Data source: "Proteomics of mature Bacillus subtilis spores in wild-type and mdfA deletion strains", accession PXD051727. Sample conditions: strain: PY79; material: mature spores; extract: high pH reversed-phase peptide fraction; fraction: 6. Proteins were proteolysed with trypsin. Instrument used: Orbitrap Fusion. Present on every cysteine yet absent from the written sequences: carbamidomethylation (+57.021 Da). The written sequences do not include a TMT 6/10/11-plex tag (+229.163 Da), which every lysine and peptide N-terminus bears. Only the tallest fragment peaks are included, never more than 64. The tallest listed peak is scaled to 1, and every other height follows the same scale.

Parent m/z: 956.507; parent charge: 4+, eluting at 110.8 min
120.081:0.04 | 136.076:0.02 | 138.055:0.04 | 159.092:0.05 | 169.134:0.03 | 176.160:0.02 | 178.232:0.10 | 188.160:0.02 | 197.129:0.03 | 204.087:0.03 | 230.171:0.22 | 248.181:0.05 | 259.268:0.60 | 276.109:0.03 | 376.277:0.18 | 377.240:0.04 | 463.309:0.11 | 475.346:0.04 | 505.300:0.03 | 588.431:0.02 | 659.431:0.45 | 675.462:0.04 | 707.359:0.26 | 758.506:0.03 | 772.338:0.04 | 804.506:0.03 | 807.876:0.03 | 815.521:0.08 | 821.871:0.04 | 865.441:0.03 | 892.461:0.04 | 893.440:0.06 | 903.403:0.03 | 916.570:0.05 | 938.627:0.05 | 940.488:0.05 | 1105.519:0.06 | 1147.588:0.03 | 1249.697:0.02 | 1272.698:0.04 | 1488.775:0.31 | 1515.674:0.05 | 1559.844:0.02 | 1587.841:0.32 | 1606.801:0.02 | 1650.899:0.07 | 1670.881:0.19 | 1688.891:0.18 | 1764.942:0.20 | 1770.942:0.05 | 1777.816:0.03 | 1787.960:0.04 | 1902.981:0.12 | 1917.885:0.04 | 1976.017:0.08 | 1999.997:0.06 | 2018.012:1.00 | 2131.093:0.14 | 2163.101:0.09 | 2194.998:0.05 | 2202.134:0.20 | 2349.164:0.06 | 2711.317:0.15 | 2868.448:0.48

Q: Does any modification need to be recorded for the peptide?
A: Yes. To be listed: oxidation on M17.

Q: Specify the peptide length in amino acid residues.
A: 29 residues long.

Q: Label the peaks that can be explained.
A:
| m/z | ion |
|---|---|
| 159.092 | immonium W |
| 169.134 | internal-VP-CO |
| 197.129 | internal-VP |
| 230.171 | cleaved tag |
| 376.277 | y_1 |
| 463.309 | y_2 |
| 659.431 | y_4 |
| 758.506 | y_5 |
| 815.521 | y_6 |
| 916.570 | y_7 |
| 1272.698 | b_7 |
| 1488.775 | b_9 |
| 1559.844 | a_10 |
| 1587.841 | b_10 |
| 1670.881 | b_11-H2O |
| 1688.891 | b_11 |
| 1770.942 | b_12-NH3 |
| 1787.960 | b_12 |
| 1902.981 | b_13 |
| 1999.997 | b_14-H2O |
| 2018.012 | b_14 |
| 2131.093 | b_15 |
| 2202.134 | b_16 |
| 2349.164 | b_17 |

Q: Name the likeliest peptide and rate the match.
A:
- EKQGQENSEVTVDDIAM[Oxidation]VVSSWTGVPVSK (near certain, 99%)

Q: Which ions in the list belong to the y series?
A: y1, y2, y4, y5, y6 and y7.

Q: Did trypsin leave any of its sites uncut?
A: The missed-cleavage count is 1, with no cut after K2.

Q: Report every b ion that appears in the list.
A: b7, b9, b10, b11, b12, b13, b14, b15, b16 and b17.

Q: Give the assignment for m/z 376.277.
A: The identity of the m/z 376.277 peak is y_1: the last residue (K), charge 1+.